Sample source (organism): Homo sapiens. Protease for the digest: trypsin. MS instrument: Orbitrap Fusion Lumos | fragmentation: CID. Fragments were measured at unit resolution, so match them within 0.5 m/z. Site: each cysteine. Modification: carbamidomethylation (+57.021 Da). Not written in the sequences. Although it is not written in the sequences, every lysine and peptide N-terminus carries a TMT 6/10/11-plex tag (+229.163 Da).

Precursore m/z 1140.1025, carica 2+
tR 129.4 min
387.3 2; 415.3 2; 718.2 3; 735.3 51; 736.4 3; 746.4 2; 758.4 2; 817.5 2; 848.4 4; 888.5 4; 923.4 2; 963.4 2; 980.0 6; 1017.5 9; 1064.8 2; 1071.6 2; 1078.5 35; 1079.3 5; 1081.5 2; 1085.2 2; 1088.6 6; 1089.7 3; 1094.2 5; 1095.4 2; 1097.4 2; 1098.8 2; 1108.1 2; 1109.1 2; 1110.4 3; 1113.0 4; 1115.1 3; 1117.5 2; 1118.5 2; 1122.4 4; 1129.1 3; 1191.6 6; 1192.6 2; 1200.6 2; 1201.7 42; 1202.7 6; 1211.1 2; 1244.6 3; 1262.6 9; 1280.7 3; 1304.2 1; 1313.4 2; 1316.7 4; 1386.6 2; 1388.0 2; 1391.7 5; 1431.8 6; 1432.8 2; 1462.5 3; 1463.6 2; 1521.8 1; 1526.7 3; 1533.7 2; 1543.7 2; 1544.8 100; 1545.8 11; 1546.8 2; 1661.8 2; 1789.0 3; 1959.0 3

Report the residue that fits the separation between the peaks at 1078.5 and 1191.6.
Gap of 113.1 observed, consistent with residue mass 113.1 for leucine or isoleucine (L/I).

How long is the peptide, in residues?
19 amino acid residues.

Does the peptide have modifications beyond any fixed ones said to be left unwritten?
None to report.

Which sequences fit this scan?
1. QFLQAAEAIDDIPFGITSN: firm

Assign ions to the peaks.
735.3  y(7)
736.4  y(7) iso1
817.5  b(5)
848.4  y(8)
888.5  b(6)
963.4  y(9)
1017.5  b(7)
1071.6  b(8)-NH3
1078.5  y(10)
1088.6  b(8)
1089.7  b(8) iso1
1191.6  y(11)
1192.6  y(11) iso1
1201.7  b(9)
1202.7  b(9) iso1
1244.6  y(12)-H2O
1262.6  y(12)
1316.7  b(10)
1391.7  y(13)
1431.8  b(11)
1432.8  b(11) iso1
1526.7  b(12)-H2O
1533.7  y(15)
1544.8  b(12)
1545.8  b(12) iso1
1789.0  b(14)
1959.0  b(16)